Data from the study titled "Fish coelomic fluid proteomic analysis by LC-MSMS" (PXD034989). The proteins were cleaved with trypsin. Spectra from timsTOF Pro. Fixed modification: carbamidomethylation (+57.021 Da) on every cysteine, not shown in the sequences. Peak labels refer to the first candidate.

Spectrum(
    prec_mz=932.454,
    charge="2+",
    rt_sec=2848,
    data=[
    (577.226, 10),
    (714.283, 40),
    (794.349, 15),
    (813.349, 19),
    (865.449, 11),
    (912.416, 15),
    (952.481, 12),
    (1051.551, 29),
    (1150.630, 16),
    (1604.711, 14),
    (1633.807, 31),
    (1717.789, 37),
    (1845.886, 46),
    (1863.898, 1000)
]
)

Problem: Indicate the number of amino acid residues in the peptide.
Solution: A total of 16 residues.

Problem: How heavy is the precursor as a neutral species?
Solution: The calculation (m/z − 1.00728) × 2 returns 1862.893 Da.

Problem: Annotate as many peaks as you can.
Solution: b5 (577.226); b6 (714.283); b14-NH3^2+ (794.349); b7 (813.349); y7 (865.449); b8 (912.416); y8 (952.481); y9 (1051.551); y10 (1150.630); b14 (1604.711); y14 (1633.807); b15 (1717.789); prec (1863.898)

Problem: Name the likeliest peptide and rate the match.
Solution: TETNMHVVSFAYSHIK
ID confidence: confident, 99%

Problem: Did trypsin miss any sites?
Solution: Zero.

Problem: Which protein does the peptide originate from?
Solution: Vitellogenin (LOC113039914, A0A6P6J2U4, Carassius auratus), residues 577 to 592 (other genes whose proteins hold it: 26).

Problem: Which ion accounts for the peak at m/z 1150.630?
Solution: The ion observed at m/z 1150.630 is y10. It represents the last 10 residues (VVSFAYSHIK), charge 1+.